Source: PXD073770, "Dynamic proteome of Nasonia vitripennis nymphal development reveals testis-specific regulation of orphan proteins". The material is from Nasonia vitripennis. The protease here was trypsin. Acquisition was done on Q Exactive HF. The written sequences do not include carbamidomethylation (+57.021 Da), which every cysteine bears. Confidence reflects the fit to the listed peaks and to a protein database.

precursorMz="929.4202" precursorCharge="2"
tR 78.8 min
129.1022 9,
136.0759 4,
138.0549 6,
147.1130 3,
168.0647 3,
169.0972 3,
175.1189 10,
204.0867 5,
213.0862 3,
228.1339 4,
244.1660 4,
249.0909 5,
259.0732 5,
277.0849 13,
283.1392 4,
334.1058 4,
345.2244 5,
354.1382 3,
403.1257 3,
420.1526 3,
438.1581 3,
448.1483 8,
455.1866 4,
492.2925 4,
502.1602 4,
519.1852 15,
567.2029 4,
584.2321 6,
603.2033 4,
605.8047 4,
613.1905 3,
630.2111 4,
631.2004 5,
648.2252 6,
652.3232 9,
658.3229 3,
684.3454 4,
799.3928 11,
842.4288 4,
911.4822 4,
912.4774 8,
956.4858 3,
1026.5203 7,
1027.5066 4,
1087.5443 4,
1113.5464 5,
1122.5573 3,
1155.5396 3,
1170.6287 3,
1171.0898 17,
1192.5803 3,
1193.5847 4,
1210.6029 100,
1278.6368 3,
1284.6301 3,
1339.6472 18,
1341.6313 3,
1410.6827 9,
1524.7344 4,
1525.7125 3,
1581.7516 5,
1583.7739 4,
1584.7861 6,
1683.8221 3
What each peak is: 175.1189 [y_1], 213.0862 [b_2-CH4SO], 228.1339 [internal-NL], 249.0909 [a_2], 259.0732 [b_2-H2O], 277.0849 [b_2], 334.1058 [b_3], 345.2244 [y_3], 420.1526 [a_4], 448.1483 [b_4], 455.1866 [b_5-CH4SO], 492.2925 [y_4], 502.1602 [b_5-NH3], 519.1852 [b_5], 584.2321 [b_6-CH4SO], 605.8047 [y_10^2], 630.2111 [b_6-H2O], 631.2004 [b_6-NH3], 648.2252 [b_6], 652.3232 [y_5], 799.3928 [y_6], 912.4774 [y_7], 1026.5203 [y_8], 1113.5464 [y_9], 1192.5803 [y_10-H2O], 1193.5847 [y_10-NH3], 1210.6029 [y_10], 1339.6472 [y_11], 1410.6827 [y_12], 1524.7344 [y_13], 1581.7516 [y_14]
Best candidate: M[+15.9949]EGNAEPSNLFCFAVR
Confidence in the match: 99%
Molecular formula: C79H120N22O26S2; Monoisotopic mass: 1856.8186 Da; Error: +3.9 ppm; Intensity explained: 68%; Backbone bonds with an ion: 13 of 15; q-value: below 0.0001; Protein match: Clathrin heavy chain (100114717, A0A7M7LK07); Protein's organism: Nasonia vitripennis; Observed mass: 1856.826 Da; Residues whose order the peaks leave open: M1-E2, A14-V15